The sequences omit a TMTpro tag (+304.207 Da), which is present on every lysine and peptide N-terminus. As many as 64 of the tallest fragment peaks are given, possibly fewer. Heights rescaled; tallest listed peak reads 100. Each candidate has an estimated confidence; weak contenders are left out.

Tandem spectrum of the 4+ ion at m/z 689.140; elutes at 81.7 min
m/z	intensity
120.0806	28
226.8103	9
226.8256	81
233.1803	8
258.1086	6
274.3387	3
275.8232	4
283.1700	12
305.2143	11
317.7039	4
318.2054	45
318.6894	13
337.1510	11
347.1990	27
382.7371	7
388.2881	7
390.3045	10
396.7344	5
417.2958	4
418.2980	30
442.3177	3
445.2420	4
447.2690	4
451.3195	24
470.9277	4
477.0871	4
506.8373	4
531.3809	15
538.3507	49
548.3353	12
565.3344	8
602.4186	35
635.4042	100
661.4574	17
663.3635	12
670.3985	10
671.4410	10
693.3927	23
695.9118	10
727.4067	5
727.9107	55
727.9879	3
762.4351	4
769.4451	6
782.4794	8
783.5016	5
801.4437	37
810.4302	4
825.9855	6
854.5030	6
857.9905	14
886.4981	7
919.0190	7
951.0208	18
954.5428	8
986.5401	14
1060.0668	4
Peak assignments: 120.08 [imm(F)], 258.11 [internal-GEA], 305.21 [whole tag], 318.21 [y3^2], 382.74 [y4-H2O^2], 390.30 [a1], 418.30 [b1], 451.32 [y1], 538.35 [y2], 548.34 [internal-DK], 565.33 [b2], 635.40 [y3], 663.36 [internal-DKD], 670.40 [b7^2], 693.39 [b4], 727.91 [b8^2], 762.44 [internal-VDKD], 782.48 [y4], 801.44 [b9^2], 810.43 [internal-DKDF], 857.99 [b10^2], 886.50 [b11^2], 951.02 [b12^2], 986.54 [b13^2], 1060.07 [b14^2]
Peptide call: IM[Oxidation]AGVDKDFLGEAFPSK [99%]
Modified residues: oxidation on M2; Elemental formula: C107[13C]21H204N22[15N]6O35S; Matched intensity: 61%; Bond coverage: 13 of 16; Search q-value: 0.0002; Taxon: Bdellovibrio bacteriovorus

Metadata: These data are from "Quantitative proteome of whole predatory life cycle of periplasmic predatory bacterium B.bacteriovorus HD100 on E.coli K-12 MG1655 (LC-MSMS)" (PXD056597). Material from Bdellovibrio bacteriovorus HD100 was analysed. Sample details: strain: HD100 and K-12 MG1655; material: cell pellet; genotype: wild type; medium: Ca/HEPES buffer. Proteins were proteolysed with trypsin. Instrument for these spectra: Orbitrap Fusion Lumos.